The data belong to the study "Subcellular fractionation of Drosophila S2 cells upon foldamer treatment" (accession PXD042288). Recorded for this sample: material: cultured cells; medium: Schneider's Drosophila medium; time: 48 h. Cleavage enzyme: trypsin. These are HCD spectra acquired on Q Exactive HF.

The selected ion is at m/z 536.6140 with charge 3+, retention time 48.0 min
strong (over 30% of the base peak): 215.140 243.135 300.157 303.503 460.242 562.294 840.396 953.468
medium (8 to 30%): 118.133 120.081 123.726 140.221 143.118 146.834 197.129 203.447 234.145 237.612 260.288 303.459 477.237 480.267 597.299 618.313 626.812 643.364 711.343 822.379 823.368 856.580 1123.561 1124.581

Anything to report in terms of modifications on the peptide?
Nope.

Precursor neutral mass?
Subtract 1.00728 from the m/z and multiply the result by 3: 1606.820 Da.

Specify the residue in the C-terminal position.
K, that is, lysine.

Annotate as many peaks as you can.
234.145 y2+ +SK
460.242 y4+ +PE
597.299 y5+ +H
711.343 y6+ +N
840.396 y7+ +E
953.468 y8+ +L
477.237 y8++
1123.561 y10+ +GL
562.294 y10++
626.812 y11++ +E
243.135 b2+ +EI
822.379 y7-H2O+
823.368 y7-NH3+
215.140 a2+
300.157 internal LEG

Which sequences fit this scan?
EILEGLLENHPESK (99%)